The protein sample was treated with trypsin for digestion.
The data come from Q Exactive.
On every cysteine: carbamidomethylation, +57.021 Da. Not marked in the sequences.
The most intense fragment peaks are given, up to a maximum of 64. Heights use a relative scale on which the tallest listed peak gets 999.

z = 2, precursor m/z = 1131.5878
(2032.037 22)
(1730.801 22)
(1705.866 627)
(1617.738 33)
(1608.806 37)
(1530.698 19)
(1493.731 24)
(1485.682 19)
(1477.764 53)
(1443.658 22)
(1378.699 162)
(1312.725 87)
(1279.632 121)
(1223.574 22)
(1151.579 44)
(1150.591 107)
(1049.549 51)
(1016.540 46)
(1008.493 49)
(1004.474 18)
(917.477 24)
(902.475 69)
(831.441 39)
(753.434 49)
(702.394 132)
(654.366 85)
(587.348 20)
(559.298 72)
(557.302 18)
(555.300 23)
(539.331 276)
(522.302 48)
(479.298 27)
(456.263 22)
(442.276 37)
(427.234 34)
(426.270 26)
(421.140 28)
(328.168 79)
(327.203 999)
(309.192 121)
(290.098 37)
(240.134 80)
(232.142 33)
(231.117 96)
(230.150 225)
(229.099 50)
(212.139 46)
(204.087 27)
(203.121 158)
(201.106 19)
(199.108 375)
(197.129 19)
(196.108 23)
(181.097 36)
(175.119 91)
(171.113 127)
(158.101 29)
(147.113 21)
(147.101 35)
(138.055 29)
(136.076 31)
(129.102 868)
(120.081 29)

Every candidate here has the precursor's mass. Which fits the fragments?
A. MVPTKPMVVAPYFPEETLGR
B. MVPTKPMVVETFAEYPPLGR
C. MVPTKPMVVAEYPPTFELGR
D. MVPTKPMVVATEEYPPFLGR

It's B: MVPTKPMVVETFAEYPPLGR. For the b and y ions, the match counts are 14 for A, 21 for B, 14 for C and 14 for D.

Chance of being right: 99%
Peak identities: {"immonium F": 120.081, "immonium Y": 136.076, "y(1)": 175.119, "a(2)": 203.121, "b(2)": 231.117, "y(2)": 232.142, "PTK-H2O internal": 309.192, "PTK internal": 327.203, "b(3)": 328.168, "VPTK internal": 426.270, "y(4)": 442.276, "KPMV internal": 456.263, "y(5)-NH3": 522.302, "y(5)": 539.331, "PTKPM internal": 555.300, "b(5)": 557.302, "b(6)": 654.366, "y(6)": 702.394, "y(7)": 831.441, "y(8)": 902.475, "y(16)++": 917.477, "y(18)++": 1016.540, "y(9)": 1049.549, "y(10)": 1150.591, "y(11)": 1279.632, "y(12)": 1378.699, "y(13)": 1477.764, "y(14)": 1608.806, "y(15)": 1705.866, "y(18)": 2032.037}